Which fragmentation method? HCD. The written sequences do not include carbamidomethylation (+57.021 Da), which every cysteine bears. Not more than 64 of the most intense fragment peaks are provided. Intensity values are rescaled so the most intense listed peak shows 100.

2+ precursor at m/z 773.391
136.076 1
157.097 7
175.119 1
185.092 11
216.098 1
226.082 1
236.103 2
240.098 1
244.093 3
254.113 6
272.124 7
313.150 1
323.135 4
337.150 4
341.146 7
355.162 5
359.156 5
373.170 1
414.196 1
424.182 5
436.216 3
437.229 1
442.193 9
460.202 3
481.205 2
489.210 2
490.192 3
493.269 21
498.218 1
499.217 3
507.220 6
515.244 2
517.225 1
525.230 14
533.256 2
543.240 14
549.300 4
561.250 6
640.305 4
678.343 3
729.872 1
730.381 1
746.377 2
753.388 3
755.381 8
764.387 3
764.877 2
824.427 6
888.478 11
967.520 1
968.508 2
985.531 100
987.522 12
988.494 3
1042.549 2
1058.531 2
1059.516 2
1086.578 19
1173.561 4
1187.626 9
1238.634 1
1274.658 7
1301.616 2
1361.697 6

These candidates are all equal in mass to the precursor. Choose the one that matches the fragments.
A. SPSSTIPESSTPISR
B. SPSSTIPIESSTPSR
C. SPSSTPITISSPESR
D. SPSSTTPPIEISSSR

Choice D, SPSSTTPPIEISSSR.

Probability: 99%
Fragment ions:
- a(2), 157.097
- y(1), 175.119
- b(2), 185.092
- b(3)-H2O, 254.113
- b(3), 272.124
- b(4)-H2O, 341.146
- b(4), 359.156
- int PSST, 373.170
- y(4), 436.216
- b(5)-H2O, 442.193
- b(5), 460.202
- y(9)(2+), 493.269
- a(6), 533.256
- b(6)-H2O, 543.240
- y(5), 549.300
- b(6), 561.250
- y(6), 678.343
- y(14)(2+), 729.872
- precursor-H2O(2+), 764.387
- precursor-NH3(2+), 764.877
- y(8), 888.478
- y(9)-H2O, 967.520
- y(9)-NH3, 968.508
- y(9), 985.531
- y(10), 1086.578
- y(11), 1187.626
- y(12), 1274.658
- y(13), 1361.697